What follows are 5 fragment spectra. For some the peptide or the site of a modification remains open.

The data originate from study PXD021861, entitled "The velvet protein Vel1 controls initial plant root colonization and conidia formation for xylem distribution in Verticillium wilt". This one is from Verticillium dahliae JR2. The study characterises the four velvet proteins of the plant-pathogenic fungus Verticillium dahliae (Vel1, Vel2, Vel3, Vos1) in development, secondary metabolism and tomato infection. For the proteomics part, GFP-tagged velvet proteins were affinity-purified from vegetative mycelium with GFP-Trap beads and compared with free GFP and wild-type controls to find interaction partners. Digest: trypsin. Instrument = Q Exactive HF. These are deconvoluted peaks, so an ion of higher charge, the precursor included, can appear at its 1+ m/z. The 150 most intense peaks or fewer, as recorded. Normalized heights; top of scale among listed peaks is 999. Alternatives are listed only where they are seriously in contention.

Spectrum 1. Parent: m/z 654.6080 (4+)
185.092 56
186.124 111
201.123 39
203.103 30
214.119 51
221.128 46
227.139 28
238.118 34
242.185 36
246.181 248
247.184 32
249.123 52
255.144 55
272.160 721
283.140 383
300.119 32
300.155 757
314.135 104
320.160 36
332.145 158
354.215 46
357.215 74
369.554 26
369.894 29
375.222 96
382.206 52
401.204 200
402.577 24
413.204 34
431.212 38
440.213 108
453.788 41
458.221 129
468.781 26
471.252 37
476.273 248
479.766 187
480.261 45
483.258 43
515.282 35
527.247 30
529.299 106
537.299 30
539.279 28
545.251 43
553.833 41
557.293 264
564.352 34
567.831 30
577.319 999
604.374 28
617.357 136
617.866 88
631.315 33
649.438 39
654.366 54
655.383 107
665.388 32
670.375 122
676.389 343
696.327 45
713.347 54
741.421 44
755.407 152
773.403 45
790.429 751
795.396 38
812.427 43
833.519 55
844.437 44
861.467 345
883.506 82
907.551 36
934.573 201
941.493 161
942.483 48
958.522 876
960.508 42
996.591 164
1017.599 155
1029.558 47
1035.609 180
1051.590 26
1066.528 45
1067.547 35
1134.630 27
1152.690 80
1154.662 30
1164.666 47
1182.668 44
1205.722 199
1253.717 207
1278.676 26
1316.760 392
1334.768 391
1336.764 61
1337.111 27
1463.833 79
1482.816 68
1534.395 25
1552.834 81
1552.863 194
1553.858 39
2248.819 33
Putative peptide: unidentified
Observed mass: 2614.403 Da

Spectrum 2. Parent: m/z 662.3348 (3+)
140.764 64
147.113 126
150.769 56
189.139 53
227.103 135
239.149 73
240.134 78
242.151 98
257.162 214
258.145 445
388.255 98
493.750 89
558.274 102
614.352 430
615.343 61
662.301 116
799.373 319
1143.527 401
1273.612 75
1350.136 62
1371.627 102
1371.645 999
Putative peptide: not identified
Observed mass: 1983.983 Da

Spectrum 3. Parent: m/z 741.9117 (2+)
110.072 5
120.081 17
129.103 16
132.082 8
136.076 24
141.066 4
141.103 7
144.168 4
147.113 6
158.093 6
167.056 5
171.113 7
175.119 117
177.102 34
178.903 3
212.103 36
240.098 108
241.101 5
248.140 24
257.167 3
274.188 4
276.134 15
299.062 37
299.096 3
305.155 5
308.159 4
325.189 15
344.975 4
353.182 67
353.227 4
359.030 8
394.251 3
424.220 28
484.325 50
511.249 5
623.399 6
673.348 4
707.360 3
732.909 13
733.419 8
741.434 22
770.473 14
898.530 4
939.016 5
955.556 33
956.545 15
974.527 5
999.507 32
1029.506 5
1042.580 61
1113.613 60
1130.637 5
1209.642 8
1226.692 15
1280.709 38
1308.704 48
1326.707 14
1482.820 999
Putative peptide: no confident match
Observed mass: 1481.809 Da

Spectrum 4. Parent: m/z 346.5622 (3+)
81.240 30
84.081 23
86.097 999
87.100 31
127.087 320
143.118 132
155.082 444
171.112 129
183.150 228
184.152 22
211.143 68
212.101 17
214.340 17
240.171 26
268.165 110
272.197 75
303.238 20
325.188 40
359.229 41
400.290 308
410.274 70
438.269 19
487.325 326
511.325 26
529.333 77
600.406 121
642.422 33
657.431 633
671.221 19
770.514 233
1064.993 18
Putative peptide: no confident match
Observed mass: 1036.665 Da

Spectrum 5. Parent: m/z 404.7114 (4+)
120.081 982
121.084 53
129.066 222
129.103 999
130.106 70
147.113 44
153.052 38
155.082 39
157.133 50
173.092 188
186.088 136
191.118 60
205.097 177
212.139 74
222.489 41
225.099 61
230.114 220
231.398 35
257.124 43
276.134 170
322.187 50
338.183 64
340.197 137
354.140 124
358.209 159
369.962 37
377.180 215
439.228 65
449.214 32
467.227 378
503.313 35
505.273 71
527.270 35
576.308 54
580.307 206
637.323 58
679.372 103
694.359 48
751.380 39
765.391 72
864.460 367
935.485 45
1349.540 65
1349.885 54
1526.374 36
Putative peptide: unassigned
Observed mass: 1614.816 Da